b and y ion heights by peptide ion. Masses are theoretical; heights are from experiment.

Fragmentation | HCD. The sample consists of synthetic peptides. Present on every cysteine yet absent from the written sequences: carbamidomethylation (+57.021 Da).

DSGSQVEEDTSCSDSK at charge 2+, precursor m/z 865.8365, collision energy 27
147.113 4 y1
203.066 6 b2
234.145 7 y2
260.088 6 b3
347.120 12 b4
349.172 6 y3
436.204 10 y4
475.178 18 b5
574.247 27 b6
596.234 11 y5
683.266 13 y6
692.780 4 y12 2+
703.289 7 b7
736.296 3 y13 2+
784.314 17 y7
808.323 3 y15 2+
832.332 4 b8
899.341 29 y8
947.359 3 b9
1028.384 35 y9
1048.406 3 b10
1157.426 100 y10
1256.495 52 y11
1384.553 8 y12

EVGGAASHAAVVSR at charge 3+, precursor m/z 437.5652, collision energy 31
175.119 4 y1
229.118 5 b2
262.151 5 y2
361.219 10 y3
370.214 28 y7 2+
413.730 24 y8 2+
449.249 35 y9 2+
460.288 11 y4
484.767 25 y10 2+
513.278 14 y11 2+
525.272 2 b12 2+
531.325 27 y5
541.789 100 y12 2+
591.323 2 y13 2+
602.362 40 y6
739.421 14 y7
826.453 12 y8
897.490 3 y9

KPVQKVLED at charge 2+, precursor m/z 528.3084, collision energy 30
134.045 7 y1
226.155 27 b2
263.087 25 y2
325.223 17 b3
376.171 22 y3
397.268 12 b7 2+
453.282 42 b4
461.790 63 b8 2+
464.261 95 y8 2+
581.377 14 b5
603.335 12 y5
680.445 30 b6
731.393 26 y6
793.529 43 b7
830.462 31 y7
927.515 100 y8

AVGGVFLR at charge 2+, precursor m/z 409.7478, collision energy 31
171.113 12 b2
175.119 9 y1
288.203 3 y2
435.271 9 y3
534.340 2 y4
591.361 5 y5
648.383 100 y6
747.451 2 y7

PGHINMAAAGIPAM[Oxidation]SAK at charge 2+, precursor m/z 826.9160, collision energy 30
147.113 9 y1
218.150 7 y2
292.140 91 b3
305.182 10 y3
405.224 35 b4
452.217 7 y4
519.267 22 b5
620.307 100 y6
650.308 23 b6
721.345 25 b7
749.879 8 y15 2+
790.413 10 y8
792.382 8 b8
861.450 10 y9
863.419 11 b9
920.441 22 b10
932.487 33 y10
1003.524 13 y11
1033.525 48 b11
1248.608 12 y13

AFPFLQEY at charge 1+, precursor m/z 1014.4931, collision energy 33
182.081 56 y1
219.113 21 b2
311.124 7 y2
316.166 54 b3
439.182 30 y3
463.234 28 b4
552.266 8 y4
576.318 33 b5
704.377 13 b6
796.388 100 y6

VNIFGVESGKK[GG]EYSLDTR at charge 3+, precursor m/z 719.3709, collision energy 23
214.119 38 b2
276.167 16 y2
327.203 21 b3
391.194 2 y3
474.271 4 b4
504.278 1 y4
531.293 3 b5
563.280 2 y8 2+
591.310 5 y5
627.328 1 y9 2+
630.361 3 b6
637.349 2 b11 2+
655.839 4 y10 2+
699.355 10 y11 2+
701.870 6 b12 2+
754.373 6 y6
759.404 1 b7
763.876 23 y12 2+
783.402 3 b13 2+
813.410 12 y13 2+
841.921 72 y14 2+
883.416 4 y7
915.455 100 y15 2+
940.973 11 b16 2+
971.997 43 y16 2+
1029.019 12 y17 2+
1125.553 1 y8

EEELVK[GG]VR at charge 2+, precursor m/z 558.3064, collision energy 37
175.119 31 y1
259.092 20 b2
274.187 26 y2
308.200 2 y4 2+
388.135 11 b3
516.325 76 y3
615.394 100 y4
728.478 51 y5
857.520 51 y6
986.563 5 y7

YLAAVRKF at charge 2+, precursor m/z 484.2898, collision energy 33
166.086 6 y1
277.155 18 b2
294.181 2 y2
310.698 1 y5 2+
346.216 7 y6 2+
348.192 4 b3
402.758 6 y7 2+
450.282 3 y3
549.351 8 y4
620.388 20 y5
674.398 4 b6
691.425 100 y6
804.509 15 y7

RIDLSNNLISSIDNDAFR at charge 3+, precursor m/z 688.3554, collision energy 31
175.119 8 y1
293.171 3 b5 2+
322.187 4 y2
350.193 1 b6 2+
385.219 8 b3
393.224 20 y3
407.214 35 b7 2+
425.706 1 y7 2+
463.756 20 b8 2+
498.303 16 b4
508.251 5 y4
520.298 2 b9 2+
563.814 2 b10 2+
585.336 9 b5
622.294 25 y5
699.378 25 b6
737.321 47 y6
813.421 100 b7
850.405 16 y7
926.505 62 b8
937.437 24 y8
1024.469 97 y9
1039.589 10 b9
1126.621 2 b10
1137.553 26 y10
1213.654 2 b11

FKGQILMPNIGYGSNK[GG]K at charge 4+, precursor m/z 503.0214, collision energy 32
147.113 31 y1
276.171 7 b2
287.671 4 b5 2+
295.666 5 y4 2+
324.177 4 y5 2+
344.213 5 b6 2+
389.251 21 y2
397.875 5 y10 3+
405.709 5 y6 2+
458.260 3 b8 2+
461.251 20 b4
490.762 3 y8 2+
503.294 100 y3
574.335 69 b5
590.326 29 y4
596.309 75 y10 2+
647.347 69 y5
661.830 16 y11 2+
687.419 58 b6
718.372 7 y12 2+
810.410 35 y6
818.459 31 b7
867.432 80 y7
980.516 26 y8
1029.555 13 b9
1094.559 14 y9

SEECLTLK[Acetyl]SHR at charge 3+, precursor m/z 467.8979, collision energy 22
175.119 1 y1
217.082 28 b2
341.703 2 y5 2+
346.124 3 b3
392.227 7 y6 2+
399.210 6 y3
448.769 9 y7 2+
528.785 24 y8 2+
569.315 7 y4
593.306 100 y9 2+
657.827 8 y10 2+
682.399 4 y5
783.447 4 y6
896.531 2 y7